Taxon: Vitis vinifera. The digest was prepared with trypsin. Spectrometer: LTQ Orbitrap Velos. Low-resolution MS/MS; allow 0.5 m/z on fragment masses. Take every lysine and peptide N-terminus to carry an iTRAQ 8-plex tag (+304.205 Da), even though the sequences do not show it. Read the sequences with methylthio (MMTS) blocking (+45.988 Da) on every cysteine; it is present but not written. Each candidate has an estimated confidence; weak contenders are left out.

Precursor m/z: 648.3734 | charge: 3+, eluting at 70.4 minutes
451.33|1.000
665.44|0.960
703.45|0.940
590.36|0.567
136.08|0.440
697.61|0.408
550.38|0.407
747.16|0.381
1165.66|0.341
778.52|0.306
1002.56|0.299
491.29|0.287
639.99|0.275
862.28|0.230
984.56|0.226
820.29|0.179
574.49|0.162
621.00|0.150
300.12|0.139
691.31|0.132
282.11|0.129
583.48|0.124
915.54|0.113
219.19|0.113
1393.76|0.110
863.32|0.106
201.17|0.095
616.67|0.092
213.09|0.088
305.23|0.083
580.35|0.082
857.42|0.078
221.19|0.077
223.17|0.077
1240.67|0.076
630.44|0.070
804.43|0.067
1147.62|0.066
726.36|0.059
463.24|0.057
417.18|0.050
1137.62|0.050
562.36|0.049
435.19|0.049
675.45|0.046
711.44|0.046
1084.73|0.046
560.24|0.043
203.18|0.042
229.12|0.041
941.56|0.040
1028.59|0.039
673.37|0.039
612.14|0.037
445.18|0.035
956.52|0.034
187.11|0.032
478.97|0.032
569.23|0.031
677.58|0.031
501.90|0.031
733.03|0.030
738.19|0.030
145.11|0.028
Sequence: WVLPDSYLDVK (confidence 0.50) / WVLPDSYIDVK (confidence 0.50)
Assignments under the best match: 136.08 (immonium Y) | 451.33 (y1) | 491.29 (b1) | 501.90 (b6^2) | 550.38 (y2) | 562.36 (a2) | 574.49 (b7-18^2) | 583.48 (b7^2) | 590.36 (b2) | 621.00 (y8^2) | 639.99 (b8^2) | 665.44 (y3) | 675.45 (a3) | 677.58 (y9^2) | 697.61 (b9^2) | 703.45 (b3) | 747.16 (b10^2) | 778.52 (y4) | 915.54 (b5) | 941.56 (y5) | 984.56 (b6-18) | 1002.56 (b6) | 1028.59 (y6) | 1147.62 (b7-18) | 1165.66 (b7) | 1240.67 (y8) | 1393.76 (b9)